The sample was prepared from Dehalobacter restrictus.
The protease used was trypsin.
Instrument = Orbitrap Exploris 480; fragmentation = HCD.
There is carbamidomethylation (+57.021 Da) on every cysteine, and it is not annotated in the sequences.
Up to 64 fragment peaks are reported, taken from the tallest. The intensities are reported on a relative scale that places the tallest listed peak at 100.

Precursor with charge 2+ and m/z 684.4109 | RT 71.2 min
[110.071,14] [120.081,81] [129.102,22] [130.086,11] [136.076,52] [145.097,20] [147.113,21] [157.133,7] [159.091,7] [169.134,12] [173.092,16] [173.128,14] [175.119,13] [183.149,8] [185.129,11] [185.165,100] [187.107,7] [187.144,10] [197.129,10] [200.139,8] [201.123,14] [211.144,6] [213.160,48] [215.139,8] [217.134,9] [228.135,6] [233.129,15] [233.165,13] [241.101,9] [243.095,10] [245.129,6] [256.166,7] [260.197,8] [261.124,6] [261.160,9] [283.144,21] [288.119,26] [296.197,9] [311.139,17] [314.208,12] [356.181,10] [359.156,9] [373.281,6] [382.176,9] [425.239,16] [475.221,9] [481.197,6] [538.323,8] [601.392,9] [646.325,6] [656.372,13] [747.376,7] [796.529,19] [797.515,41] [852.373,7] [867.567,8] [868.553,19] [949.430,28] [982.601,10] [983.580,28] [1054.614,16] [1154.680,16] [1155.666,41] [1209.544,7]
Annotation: 129.102: y1-H2O, 130.086: y1-NH3, 147.113: y1, 185.165: a2, 213.160: b2, 260.197: y2, 288.119: internal-TAD, 296.197: b3-H2O, 314.208: b3, 359.156: internal-TADA, 373.281: y3, 425.239: internal-PVLN[+0.9840], 538.323: internal-PVLN[+0.9840]I, 601.392: y5, 797.515: y7, 868.553: y8, 983.580: y9, 1054.614: y10, 1155.666: y11
Best match: LVTADAPVLN[+0.9840]ILK
Match confidence: confident, 98%
PTMs: deamidation on N10
Theoretical neutral mass: 1366.8072 Da
Share of listed intensity explained: 43%
Cleavages seen: 9 of 12
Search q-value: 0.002
Measured neutral mass: 1366.807 Da